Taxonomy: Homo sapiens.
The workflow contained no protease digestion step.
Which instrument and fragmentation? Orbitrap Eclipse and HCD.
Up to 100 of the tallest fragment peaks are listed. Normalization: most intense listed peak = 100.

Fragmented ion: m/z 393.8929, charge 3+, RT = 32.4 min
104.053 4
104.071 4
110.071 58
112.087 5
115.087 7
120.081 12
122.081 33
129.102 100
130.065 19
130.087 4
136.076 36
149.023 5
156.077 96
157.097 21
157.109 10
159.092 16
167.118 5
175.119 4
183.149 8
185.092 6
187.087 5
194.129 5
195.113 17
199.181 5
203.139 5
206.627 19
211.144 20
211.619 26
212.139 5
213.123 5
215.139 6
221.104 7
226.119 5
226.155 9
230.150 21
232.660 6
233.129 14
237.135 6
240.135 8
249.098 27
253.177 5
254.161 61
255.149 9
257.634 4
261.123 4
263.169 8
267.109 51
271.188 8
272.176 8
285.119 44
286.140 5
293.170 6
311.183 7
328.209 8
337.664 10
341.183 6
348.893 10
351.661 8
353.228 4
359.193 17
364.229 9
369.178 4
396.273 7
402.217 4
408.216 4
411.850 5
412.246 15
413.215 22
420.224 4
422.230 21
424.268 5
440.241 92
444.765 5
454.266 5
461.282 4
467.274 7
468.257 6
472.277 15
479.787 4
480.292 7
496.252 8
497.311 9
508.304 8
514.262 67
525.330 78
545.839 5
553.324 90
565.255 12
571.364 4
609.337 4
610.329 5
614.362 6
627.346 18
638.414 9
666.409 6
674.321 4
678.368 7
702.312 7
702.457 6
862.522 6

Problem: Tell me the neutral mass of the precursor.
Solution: 1178.657 Da, i.e. (m/z − 1.00728) × 3.

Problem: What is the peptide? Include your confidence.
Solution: RPWLITKEH, probability 0.99

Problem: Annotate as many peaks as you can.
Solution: immonium H 110.071, immonium R-17 112.087, y1 156.077, immonium W 159.092, b3-18^2 211.619, internal TK-18 212.139, internal IT 215.139, internal TK 230.150, b2-17 237.135, b2 254.161, y4^2 257.634, y2-18 267.109, y2 285.119, internal TKE-18 341.183, internal TKE 359.193, a3 412.246, y3 413.215, b3-18 422.230, b3 440.241, internal ITKE 472.277, y4-18 496.252, y4 514.262, a4 525.330, b4 553.324, y5-18 609.337, y5 627.346, a5 638.414, b5 666.409

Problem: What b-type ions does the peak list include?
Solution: b2, b3, b4 and b5.

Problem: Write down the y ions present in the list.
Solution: y1, y2, y3, y4 and y5.